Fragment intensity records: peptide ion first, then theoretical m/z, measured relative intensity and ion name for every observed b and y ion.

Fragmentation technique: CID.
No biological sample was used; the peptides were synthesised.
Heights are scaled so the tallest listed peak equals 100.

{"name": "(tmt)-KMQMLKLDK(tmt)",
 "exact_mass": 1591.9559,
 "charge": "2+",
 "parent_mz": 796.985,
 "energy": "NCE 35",
 "mzs": [374.706,376.276,431.248,489.306,491.303,495.296,551.838,552.836,604.387,609.351,617.364,618.356,732.482,845.566,861.489,976.606,989.584,1102.668,1104.665,1217.695,1235.705],
 "intensities": [1.0,92.0,1.0,100.0,3.0,2.0,1.0,1.0,8.0,6.0,3.0,45.0,13.0,3.0,7.0,15.0,27.0,2.0,97.0,62.0,29.0],
 "ion": ["b4^2","y1","b5^2","b2","y2","b6^2","b7^2","y7^2","y3","b8^2","b3","y8^2","y4","y5","b5","y6","b6","b7","y7","b8","y8"]}

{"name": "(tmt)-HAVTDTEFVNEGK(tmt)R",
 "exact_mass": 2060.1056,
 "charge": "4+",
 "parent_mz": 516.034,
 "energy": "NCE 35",
 "mzs": [175.119,184.118,219.637,269.171,295.203,311.189,319.695,359.724,367.229,377.208,416.746,427.732,436.909,438.266,466.280,475.251,492.253,537.335,539.814,541.956,565.788,604.335,615.322,629.672,638.382,654.859,672.343,712.373,736.865,753.409,762.896,765.375,812.431,854.457,983.500],
 "intensities": [1.0,1.0,5.0,19.0,4.0,15.0,14.0,6.0,17.0,23.0,9.0,16.0,8.0,32.0,17.0,3.0,26.0,34.0,47.0,5.0,4.0,52.0,2.0,1.0,7.0,63.0,1.0,55.0,1.0,23.0,100.0,4.0,2.0,1.0,1.0],
 "ion": ["y1","b1^2","b2^2","b3^2","y3^2","y6^3","b4^2","y4^2","b1","b5^2","y5^2","b6^2","y9^3","b2","y6^2","y10^3","b7^2","b3","y7^2","y12^3","b8^2","y8^2","b9^2","b13^3","b4","y9^2","b10^2","y10^2","b11^2","b5","y11^2","b12^2","y12^2","b6","b7"]}

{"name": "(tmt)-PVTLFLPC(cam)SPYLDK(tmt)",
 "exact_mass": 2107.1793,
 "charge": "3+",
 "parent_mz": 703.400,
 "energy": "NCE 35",
 "mzs": [376.276,432.755,476.271,491.303,556.286,604.813,640.423,661.355,734.889,767.450,787.492,864.503,891.489,900.576,951.535,1157.659,1208.618,1244.691],
 "intensities": [10.0,14.0,6.0,12.0,2.0,100.0,5.0,7.0,1.0,2.0,12.0,15.0,2.0,53.0,4.0,2.0,6.0,5.0],
 "ion": ["y1","y5^2","y6^2","y2","y7^2","y8^2","b4","y9^2","y10^2","y4","b5","y5","y13^2","b6","y6","b8","y8","b9"]}

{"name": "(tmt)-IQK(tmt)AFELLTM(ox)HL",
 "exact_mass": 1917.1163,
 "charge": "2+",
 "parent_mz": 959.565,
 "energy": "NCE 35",
 "mzs": [517.244,588.363,630.328,644.905,701.447,743.412,751.971,825.489,828.571,872.455,894.018,899.608,1046.676,1175.719,1288.803,1401.887,1502.935,1649.970],
 "intensities": [8.3,8.3,8.3,25.0,33.3,25.0,41.7,41.7,25.0,16.7,100.0,16.7,16.7,33.3,33.3,58.3,25.0,16.7],
 "ion": ["y4","b6^2","y5","b7^2","b8^2","y6","b9^2","b10^2","b3","y7","b11^2","b4","b5","b6","b7","b8","b9","b10"]}

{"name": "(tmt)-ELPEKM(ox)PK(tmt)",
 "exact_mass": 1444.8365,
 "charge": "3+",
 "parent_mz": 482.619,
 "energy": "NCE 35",
 "mzs": [188.642,237.168,310.686,359.213,374.733,376.276,413.747,439.254,472.297,473.328,535.791,544.323,569.350,620.364,698.392,826.487],
 "intensities": [1.0,3.0,16.0,2.0,6.0,14.0,3.0,2.0,15.0,100.0,2.0,3.0,1.0,9.0,20.0,44.0],
 "ion": ["y1^2","y2^2","y3^2","b1","y4^2","y1","b5^2","y5^2","b2","y2","b7^2","y7^2","b3","y3","b4","b5"]}